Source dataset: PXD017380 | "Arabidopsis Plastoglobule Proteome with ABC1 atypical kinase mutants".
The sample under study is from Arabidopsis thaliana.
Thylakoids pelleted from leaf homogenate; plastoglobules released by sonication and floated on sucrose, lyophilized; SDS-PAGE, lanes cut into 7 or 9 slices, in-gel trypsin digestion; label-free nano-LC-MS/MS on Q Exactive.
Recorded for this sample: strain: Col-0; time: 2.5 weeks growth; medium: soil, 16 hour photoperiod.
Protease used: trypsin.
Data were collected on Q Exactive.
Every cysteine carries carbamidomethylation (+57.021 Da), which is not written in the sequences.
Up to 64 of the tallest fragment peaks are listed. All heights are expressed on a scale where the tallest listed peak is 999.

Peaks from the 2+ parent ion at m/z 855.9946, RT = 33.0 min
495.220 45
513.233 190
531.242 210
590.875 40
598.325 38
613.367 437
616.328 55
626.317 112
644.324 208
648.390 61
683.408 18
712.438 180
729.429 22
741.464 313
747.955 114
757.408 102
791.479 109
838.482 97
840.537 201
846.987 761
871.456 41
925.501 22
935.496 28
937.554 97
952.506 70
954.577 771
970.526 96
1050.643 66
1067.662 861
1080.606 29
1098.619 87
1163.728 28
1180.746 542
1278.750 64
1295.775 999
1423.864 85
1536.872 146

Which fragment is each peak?
613.367 y5; 741.464 y6 +K; 840.537 y7 +V; 954.577 y8 +N; 1067.662 y9 +I; 1180.746 y10 +I; 590.875 y10++; 1295.775 y11 +D; 648.390 y11++; 1423.864 y12 +K; 712.438 y12++; 747.955 y13++ +A; 791.479 y14++ +S; 531.242 b5; 644.324 b6 +I; 757.408 b7 +I; 871.456 b8 +N; 970.526 b9 +V; 1098.619 b10 +K; 1536.872 b14; 937.554 y8-NH3; 1050.643 y9-NH3; 1163.728 y10-NH3; 1278.750 y11-NH3; 513.233 b5-H2O; 626.317 b6-H2O; 952.506 b9-H2O; 1080.606 b10-H2O; 616.328 a6; 846.987 precursor-H2O++

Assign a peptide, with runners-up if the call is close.
ESAKDIINVKPLIDR
Probability: 0.99